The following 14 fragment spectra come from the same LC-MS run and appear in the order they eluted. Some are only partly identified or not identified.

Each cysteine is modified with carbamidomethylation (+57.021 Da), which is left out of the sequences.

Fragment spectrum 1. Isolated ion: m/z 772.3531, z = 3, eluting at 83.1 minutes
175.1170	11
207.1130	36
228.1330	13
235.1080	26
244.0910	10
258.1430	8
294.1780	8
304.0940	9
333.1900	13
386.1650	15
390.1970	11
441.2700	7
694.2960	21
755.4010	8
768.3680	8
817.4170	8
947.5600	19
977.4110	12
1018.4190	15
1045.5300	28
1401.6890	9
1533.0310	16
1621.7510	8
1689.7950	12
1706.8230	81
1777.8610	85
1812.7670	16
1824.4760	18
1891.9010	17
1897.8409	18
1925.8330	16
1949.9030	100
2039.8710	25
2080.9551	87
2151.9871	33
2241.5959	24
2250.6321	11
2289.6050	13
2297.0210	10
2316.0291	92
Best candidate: no peptide assigned

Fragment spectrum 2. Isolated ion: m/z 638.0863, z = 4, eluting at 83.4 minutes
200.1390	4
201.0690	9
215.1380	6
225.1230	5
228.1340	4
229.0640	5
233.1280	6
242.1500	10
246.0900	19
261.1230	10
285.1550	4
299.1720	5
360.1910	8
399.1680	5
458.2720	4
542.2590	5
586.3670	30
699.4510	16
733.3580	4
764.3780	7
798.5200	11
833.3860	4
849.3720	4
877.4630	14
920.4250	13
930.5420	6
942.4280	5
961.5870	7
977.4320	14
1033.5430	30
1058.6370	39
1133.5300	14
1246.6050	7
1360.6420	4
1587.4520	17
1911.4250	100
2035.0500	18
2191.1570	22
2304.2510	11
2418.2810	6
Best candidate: MNLGVGAYRDDNGKPYVLPSVRK
Match confidence: fairly high, 90%
Alternative assignments: none
Peaks accounted for:
mz,ion
1058.64,y9
586.37,y5
2191.16,y20
246.09,b2
2035.05,y18
699.45,y6
798.52,y7
2304.25,y21
360.19,internal PYV
961.59,y8
2418.28,y22
229.06,b2-NH3
399.17,b4-NH3
285.16,internal NLG
228.13,internal VGA

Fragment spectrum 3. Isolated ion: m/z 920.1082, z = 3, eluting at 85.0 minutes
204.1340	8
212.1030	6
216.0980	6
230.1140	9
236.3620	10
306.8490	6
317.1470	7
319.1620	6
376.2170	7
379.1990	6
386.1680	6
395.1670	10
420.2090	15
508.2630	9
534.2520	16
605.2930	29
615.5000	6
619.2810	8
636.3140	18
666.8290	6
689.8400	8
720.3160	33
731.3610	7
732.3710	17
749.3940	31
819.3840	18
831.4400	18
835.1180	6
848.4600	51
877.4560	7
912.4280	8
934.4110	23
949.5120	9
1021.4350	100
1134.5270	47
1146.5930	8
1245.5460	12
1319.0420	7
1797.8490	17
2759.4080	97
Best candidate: QEHLQLVTTNSGSTQLSDVDANTDGK
Match confidence: high, 99%
Alternative assignments: none
Peaks accounted for:
mz,ion
1021.44,y10
848.46,b7
1134.53,y11
720.32,y7
749.39,b6
605.29,y6
934.41,y9
831.44,b7-NH3
819.38,y8
636.31,b5
732.37,b6-NH3
534.25,y5
420.21,y4
395.17,b3
230.11,a2
949.51,b8
1146.59,b10-H2O
689.84,b13-NH3 2+
619.28,b5-NH3
204.13,y2
317.15,internal TTN
319.16,y3
216.10,internal TN

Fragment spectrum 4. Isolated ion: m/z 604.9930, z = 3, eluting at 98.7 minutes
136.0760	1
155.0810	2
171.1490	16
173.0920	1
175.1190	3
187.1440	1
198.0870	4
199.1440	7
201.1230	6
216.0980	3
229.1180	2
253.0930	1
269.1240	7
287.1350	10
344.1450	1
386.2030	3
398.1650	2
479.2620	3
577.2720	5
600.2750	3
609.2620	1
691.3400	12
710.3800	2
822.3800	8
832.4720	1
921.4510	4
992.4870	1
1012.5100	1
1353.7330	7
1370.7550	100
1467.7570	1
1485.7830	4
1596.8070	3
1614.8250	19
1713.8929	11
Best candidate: VVEDPGIRDTMLQALR
Match confidence: fairly high, 90%
Alternative assignments: none
Peaks accounted for:
mz,ion
1370.76,y12
1614.83,y14
171.15,a2
1713.89,y15
1353.73,y12-NH3
199.14,b2
201.12,internal VE-CO
1485.78,y13
1596.81,y14-H2O
175.12,y1
229.12,internal VE
155.08,internal PG
344.15,internal VED
832.47,y7

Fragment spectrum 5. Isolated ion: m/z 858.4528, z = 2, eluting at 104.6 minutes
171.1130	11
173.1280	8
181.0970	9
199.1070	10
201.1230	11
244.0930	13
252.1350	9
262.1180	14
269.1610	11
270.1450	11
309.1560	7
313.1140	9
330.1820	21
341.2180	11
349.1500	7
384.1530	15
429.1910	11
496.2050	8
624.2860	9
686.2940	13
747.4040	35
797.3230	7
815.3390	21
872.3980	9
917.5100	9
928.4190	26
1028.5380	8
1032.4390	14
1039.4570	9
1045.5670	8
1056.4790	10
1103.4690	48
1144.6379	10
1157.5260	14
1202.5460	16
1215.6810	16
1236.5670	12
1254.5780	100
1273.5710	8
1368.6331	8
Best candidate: DQSAVAVQGLPEGVAFK
Match confidence: fairly high, 90%
Alternative assignments: none
Peaks accounted for:
mz,ion
747.40,y7
1215.68,y12
384.15,b4-H2O
244.09,b2
341.22,internal AVAV
1144.64,y11
917.51,y9
313.11,b3-H2O
1045.57,y10
1028.54,y10-NH3
Likely also present: LSFNPTQLEEQCHI (2+, m/z 858.41): b2 201.12, y2 269.16, y3 429.19, y5 686.29, y6 815.34, y7 928.42, y8 1056.48, y9 1157.53, y10 1254.58

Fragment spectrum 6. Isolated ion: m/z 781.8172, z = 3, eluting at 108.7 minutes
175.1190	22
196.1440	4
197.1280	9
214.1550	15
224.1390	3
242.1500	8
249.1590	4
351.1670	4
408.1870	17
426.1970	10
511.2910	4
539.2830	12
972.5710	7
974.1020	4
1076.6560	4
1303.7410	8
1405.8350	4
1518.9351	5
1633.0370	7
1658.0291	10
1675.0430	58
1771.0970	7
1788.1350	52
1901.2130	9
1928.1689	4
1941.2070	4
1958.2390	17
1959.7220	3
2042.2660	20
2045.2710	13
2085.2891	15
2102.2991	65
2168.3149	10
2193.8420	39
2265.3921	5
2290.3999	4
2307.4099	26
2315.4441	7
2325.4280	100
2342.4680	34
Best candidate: QLGSGLLLVTGPLALNRVPLRR
Match confidence: fairly high, 90%
Alternative assignments: none
Peaks accounted for:
mz,ion
2102.30,y20
1675.04,y15
1788.14,y16
175.12,y1
1958.24,y18
214.16,a2
2045.27,y19
539.28,b6-NH3
426.20,b5-NH3
1658.03,y15-NH3
197.13,internal VP
1901.21,y17
242.15,b2
1771.10,y16-NH3
1941.21,y18-NH3
1076.66,b21-NH3 2+
224.14,b2-H2O

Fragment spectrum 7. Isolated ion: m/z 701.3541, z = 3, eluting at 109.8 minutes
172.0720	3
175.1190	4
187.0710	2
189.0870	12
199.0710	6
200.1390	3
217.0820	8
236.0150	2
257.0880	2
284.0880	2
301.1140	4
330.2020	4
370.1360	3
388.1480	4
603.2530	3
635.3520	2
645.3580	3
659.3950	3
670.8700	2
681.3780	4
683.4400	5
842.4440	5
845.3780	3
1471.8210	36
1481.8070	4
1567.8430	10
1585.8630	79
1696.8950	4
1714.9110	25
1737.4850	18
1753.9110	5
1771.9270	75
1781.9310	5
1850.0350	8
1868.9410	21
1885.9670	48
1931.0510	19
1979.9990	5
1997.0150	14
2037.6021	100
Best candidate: DTNGENIAESLVAEGLASRR
Match confidence: fairly high, 90%
Alternative assignments: none
Peaks accounted for:
mz,ion
1585.86,y15
1771.93,y17
1885.97,y18
1471.82,y14
1714.91,y16
1868.94,y18-NH3
189.09,a2
1567.84,y15-H2O
217.08,b2
199.07,b2-H2O
842.44,y8-NH3
1753.91,y17-H2O
175.12,y1
1696.90,y16-H2O
388.15,b4
330.20,y6 2+
301.11,internal NGE
370.14,b4-H2O
659.40,y6
172.07,internal NG
670.87,y13-H2O 2+
187.07,internal GE
635.35,y12-H2O 2+

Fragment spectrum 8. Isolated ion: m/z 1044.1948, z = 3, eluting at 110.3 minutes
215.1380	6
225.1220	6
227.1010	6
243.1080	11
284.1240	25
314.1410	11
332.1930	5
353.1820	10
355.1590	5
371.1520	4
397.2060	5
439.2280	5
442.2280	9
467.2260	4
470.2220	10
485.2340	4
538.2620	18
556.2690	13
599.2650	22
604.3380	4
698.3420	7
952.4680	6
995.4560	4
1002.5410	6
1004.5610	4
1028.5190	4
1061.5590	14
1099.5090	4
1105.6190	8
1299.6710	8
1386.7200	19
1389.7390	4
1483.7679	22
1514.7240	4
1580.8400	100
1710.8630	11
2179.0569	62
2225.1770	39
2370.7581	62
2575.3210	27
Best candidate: ELQNAPDAIPESGVEPPPLDTAWVEATRK
Match confidence: fairly high, 90%
Alternative assignments: none
Peaks accounted for:
mz,ion
1580.84,y14
2179.06,y20
2575.32,y24
284.12,internal APD
1483.77,y13
599.27,internal PESGVE
1386.72,y12
538.26,b5-H2O
1061.56,y9
556.27,b5
243.11,internal QN
353.18,b3-H2O
470.22,internal PESGV
215.14,a2
952.47,b9
225.12,b2-H2O
227.10,internal PE
397.21,internal PDAI
355.16,internal APDA
604.34,y5
467.23,b4-H2O
485.23,b4
371.15,internal PESG

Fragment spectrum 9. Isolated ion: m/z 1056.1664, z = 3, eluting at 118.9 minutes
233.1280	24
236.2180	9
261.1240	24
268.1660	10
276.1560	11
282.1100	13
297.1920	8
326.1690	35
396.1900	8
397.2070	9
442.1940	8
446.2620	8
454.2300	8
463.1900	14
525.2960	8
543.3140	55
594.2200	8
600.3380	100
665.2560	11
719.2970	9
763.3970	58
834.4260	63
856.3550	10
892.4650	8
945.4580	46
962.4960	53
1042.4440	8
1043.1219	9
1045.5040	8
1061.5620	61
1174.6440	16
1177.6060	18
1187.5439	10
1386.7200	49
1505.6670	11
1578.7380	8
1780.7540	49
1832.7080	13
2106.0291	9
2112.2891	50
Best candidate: DSPYMAFIHPATGDYNPDLVQAYGPGLEK
Match confidence: fairly high, 90%
Alternative assignments: none
Peaks accounted for:
mz,ion
600.34,y6
834.43,y8
1061.56,y10
763.40,y7
543.31,y5
962.50,y9
1386.72,y13
1780.75,b16
945.46,y9-NH3
326.17,internal PDL
233.13,internal PY-CO
261.12,internal PY
1174.64,y11
463.19,b4
282.11,b3-H2O
276.16,y2
665.26,b6
268.17,internal PGL
397.21,internal PGLE
594.22,b5
442.19,internal PATGD
446.26,y4
525.30,y5-H2O

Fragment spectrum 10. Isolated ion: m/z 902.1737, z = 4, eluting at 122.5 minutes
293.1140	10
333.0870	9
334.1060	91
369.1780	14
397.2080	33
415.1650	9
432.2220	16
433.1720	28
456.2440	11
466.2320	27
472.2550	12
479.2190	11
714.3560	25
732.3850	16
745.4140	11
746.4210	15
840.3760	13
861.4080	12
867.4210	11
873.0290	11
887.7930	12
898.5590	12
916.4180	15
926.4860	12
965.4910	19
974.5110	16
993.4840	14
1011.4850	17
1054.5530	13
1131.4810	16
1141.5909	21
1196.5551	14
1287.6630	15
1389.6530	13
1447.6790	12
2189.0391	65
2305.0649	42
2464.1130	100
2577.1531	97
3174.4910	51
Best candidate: M(+15.99)GEVPLADSILCDGLTDAFHNYHMGITAENVAK
Match confidence: fairly high, 90%
Alternative assignments: none
Peaks accounted for:
mz,ion
2464.11,y22
2577.15,y23
334.11,b3
2189.04,y20
397.21,internal PLAD
433.17,b4
466.23,b5-CH4SO
714.36,b7
965.49,b10-CH4SO
1011.49,b10-H2O
732.39,y7
916.42,b9
369.18,b4-CH4SO
1447.68,y13
333.09,internal CDG
415.17,b4-H2O

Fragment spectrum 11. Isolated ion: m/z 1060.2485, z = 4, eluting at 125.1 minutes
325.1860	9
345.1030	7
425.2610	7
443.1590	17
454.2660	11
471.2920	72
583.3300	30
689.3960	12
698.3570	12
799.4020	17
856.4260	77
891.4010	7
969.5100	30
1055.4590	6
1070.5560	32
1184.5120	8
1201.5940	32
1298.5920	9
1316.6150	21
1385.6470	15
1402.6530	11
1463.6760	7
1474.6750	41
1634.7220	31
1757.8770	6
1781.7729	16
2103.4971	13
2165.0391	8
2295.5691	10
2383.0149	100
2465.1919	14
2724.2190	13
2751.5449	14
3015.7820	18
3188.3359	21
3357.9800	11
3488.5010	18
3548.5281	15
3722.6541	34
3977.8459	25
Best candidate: ISESTAQNYAHLSIAGLVGSIDNDFCGTDMTIGTDSALHR
Match confidence: fairly high, 90%
Alternative assignments: none
Peaks accounted for:
mz,ion
2383.01,y22
856.43,y8
1474.68,y14
1201.59,y11
1070.56,y10
1634.72,y15
969.51,y9
583.33,y5
1316.62,y12
799.40,y7
1781.77,y16
698.36,y6
1402.65,b13
1298.59,b12-NH3
891.40,y16 2+
345.10,internal DND
425.26,y3

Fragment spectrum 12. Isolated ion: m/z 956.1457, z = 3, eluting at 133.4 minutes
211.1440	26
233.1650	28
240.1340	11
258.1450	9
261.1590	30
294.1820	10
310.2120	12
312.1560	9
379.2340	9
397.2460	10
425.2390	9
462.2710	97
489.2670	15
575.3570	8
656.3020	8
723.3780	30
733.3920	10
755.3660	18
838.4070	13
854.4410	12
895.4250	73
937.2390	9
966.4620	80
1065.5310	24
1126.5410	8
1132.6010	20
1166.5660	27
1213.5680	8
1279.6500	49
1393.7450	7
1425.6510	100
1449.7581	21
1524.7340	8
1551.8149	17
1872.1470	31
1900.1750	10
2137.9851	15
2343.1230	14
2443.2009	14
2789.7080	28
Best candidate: VDPLVSLMMVEKVPDSTYEMIGGLDK
Match confidence: fairly high, 90%
Alternative assignments: none
Peaks accounted for:
mz,ion
1425.65,y13
489.27,y5
2343.12,y21
310.21,internal PLV
733.39,y7
397.25,a4
425.24,b4
312.16,b3
1524.73,y14
656.30,y12-NH3 2+
1126.54,y10
1213.57,y11

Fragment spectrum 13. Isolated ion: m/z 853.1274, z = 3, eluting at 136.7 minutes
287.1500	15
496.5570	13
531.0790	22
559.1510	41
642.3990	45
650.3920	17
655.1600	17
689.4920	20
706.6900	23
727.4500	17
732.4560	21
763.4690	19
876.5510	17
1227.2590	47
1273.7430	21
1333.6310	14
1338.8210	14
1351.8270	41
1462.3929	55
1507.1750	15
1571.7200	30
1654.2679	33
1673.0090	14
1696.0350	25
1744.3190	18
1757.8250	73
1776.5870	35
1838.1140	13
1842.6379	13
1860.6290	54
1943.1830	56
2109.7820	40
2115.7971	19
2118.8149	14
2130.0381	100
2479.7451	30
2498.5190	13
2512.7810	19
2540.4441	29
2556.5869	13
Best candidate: QWLADALKENDPSNVLLFLVGSK
Match confidence: low, 60%
Alternative assignments: none
Peaks accounted for:
mz,ion
1273.74,y12
763.47,y7
650.39,y6
876.55,y8
287.15,a2

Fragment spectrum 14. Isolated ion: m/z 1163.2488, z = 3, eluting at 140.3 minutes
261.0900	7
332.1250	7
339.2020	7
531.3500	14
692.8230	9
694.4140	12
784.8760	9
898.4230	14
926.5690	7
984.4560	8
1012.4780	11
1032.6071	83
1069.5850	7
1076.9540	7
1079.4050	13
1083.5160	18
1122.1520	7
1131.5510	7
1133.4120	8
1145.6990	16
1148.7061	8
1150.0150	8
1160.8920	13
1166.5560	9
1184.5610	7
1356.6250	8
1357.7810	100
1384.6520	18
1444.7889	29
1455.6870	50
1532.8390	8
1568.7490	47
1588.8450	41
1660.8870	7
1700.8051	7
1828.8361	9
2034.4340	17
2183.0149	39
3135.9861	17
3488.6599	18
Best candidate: VSDDTIMHLATAEALMEAGSSPDLPQLYSLLAK
Match confidence: fairly high, 90%
Alternative assignments: none
Peaks accounted for:
mz,ion
1357.78,y12
1032.61,y9
1455.69,b14
1568.75,b15
1588.85,y15
1444.79,y13
1384.65,b13
1083.52,b10
1145.70,y10
531.35,y5
694.41,y6
1012.48,b9
692.82,b13 2+
1166.56,b11-H2O
1828.84,b17
784.88,b15 2+
261.09,internal ME
1184.56,b11
332.13,internal MEA
339.20,y6-NH3 2+

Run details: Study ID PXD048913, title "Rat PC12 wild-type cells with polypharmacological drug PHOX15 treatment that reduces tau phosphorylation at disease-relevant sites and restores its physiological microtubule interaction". The specimen is from Rattus norvegicus. For digestion, trypsin was used. Instrument used: Q Exactive.